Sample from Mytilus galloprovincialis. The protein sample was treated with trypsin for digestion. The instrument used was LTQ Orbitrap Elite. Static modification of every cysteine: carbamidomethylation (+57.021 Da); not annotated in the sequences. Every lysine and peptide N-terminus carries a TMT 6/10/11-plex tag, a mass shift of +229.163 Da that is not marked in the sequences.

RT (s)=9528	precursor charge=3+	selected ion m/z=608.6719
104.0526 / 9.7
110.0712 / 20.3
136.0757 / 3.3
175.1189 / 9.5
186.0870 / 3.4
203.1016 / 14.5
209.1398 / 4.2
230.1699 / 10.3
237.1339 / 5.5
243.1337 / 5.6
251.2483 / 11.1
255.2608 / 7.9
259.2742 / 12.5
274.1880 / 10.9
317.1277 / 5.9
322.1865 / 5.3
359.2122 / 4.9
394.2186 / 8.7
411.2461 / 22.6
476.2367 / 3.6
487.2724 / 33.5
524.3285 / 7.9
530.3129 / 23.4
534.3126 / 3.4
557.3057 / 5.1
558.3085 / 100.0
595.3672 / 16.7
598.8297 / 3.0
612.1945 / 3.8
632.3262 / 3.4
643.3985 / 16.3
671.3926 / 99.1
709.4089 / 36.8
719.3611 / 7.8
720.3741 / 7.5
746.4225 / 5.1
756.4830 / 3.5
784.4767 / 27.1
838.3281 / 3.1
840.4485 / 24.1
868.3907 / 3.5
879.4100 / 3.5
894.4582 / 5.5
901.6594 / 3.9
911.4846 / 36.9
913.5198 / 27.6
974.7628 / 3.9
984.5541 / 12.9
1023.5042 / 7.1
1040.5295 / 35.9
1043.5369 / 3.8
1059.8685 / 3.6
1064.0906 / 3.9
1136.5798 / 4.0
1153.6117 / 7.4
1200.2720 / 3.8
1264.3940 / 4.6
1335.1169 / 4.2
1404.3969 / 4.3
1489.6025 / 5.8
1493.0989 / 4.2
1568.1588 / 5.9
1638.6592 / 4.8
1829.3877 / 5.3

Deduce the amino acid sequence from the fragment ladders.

For the precursor at m/z 608.6719 in charge state 3+, the neutral mass is 1822.994 Da.

From the C-terminus, the y series, with water plus one proton (19.018) as its origin:
y1 175.1189: +156.1011 = R
y2 274.1880: +99.0691 = V
y3 411.2461: +137.0581 = H
y4 524.3285: +113.0824 = L/I
y5 595.3672: +71.0387 = A
y6 709.4089: +114.0417 = N
y7 840.4485: +131.0396 = M
y8 911.4846: +71.0361 = A
y9 1040.5295: +129.0449 = E
y10 1153.6117: +113.0822 = L/I
The last y ion falls 670.39 short of MH+, which corresponds to a stretch of undetermined residues

b fragments, read from the N-terminus, starting with one proton (1.007):
b1 359.2122: +358.2049 = E with the terminal +229.16
b2 487.2724: +128.0602 = Q
b3 558.3085: +71.0361 = A
b4 671.3926: +113.0841 = L/I
b5 784.4767: +113.0841 = L/I
b6 913.5198: +129.0431 = E
b7 984.5541: +71.0343 = A

The peptide matched here is EQALIEAMNAIHVR; its mass is calculated as 1822.993 Da. The steps do not tell L from I, so the letters chosen there are not shown by the ladders.

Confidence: confident, 99%
Peaks accounted for:
immonium M	104.0526
immonium H	110.0712
y1	175.1189
internal NA	186.0870
internal HV-CO	209.1398
cleaved tag	230.1699
internal HV	237.1339
internal IE	243.1337
y2	274.1880
internal AMN	317.1277
internal AIH	322.1865
b1	359.2122
y3-NH3	394.2186
y3	411.2461
b2	487.2724
y4	524.3285
a3	530.3129
b3	558.3085
y5	595.3672
a4	643.3985
b4	671.3926
y6	709.4089
a5	756.4830
b5	784.4767
y7	840.4485
y8-NH3	894.4582
y8	911.4846
b6	913.5198
b7	984.5541
y9-NH3	1023.5042
y9	1040.5295
y10-NH3	1136.5798
y10	1153.6117